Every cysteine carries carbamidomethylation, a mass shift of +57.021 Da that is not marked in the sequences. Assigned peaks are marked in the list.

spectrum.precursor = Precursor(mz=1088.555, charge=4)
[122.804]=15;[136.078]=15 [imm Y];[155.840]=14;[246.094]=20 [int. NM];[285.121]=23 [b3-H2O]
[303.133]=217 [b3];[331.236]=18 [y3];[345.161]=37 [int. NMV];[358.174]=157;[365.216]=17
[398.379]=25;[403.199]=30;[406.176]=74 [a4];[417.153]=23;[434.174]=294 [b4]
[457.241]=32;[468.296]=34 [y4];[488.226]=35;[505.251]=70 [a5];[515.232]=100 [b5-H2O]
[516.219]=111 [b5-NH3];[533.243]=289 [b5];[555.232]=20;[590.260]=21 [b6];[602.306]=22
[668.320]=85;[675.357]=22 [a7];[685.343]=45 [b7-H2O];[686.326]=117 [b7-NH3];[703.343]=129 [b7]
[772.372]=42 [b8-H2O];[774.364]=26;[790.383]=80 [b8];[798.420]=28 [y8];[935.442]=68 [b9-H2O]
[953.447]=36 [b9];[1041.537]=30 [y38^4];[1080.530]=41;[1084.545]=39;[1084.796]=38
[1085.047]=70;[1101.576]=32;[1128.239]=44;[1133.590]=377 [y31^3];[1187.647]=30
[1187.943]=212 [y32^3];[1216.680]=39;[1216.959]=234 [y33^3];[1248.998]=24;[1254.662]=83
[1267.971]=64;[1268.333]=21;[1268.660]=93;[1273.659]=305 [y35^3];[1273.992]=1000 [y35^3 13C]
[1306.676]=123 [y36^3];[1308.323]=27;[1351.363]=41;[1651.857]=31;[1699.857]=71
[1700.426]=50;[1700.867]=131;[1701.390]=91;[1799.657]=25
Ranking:
- TSNMVGLSYPPAVIEALKDVDKWSFDVFSLNEASGDHALK 90%
Molecular formula: C196H300N48O62S
Calculated monoisotopic mass: 4350.1518 Da
Explained intensity: 72%
Bond coverage: 11 of 39
Source protein: Dual specificity calcium/calmodulin-dependent 3',5'-cyclic nucleotide phosphodiesterase 1C (PDE1C, Q14123)
Taxon: Homo sapiens

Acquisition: The material is from Homo sapiens. The enzyme used for digestion was trypsin. Fragmented by HCD.